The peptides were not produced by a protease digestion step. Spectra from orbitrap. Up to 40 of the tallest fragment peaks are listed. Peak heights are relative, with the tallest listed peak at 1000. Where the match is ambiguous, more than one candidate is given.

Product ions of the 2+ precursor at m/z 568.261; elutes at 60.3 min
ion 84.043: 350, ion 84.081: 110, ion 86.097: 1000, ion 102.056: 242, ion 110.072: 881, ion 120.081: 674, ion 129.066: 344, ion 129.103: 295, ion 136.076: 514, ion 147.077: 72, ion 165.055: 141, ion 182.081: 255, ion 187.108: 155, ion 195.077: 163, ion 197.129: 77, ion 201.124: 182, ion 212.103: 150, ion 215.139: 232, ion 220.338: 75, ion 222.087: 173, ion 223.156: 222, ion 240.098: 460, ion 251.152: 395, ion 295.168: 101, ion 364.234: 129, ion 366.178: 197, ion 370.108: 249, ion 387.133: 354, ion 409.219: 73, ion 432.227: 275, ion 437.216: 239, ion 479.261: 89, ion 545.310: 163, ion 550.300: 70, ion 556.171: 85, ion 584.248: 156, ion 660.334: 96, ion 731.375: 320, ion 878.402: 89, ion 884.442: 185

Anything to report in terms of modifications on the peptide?
Yes, the following: oxidation on M3.

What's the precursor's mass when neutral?
1134.507 Da, the result of (m/z minus 1.00728) times 2.

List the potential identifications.
* EQM[Oxidation]ADLHLY (very strong, 99%)

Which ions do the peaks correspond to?
182.081	y1
295.168	y2
432.227	y3
545.310	y4
660.334	y5
731.375	y6
878.402	y7
240.098	b2-H2O
387.133	b3-H2O
102.056	a1
223.156	int(LH-CO)
251.152	int(LH)
364.234	int(LHL)
366.178	int(DLH)
437.216	int(ADLH)
479.261	int(DLHL)
86.097	L/I immonium
110.072	H immonium
136.076	Y immonium

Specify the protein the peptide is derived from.
Fructosamine-3-kinase (FN3K, Q9H479), residues 105 to 113.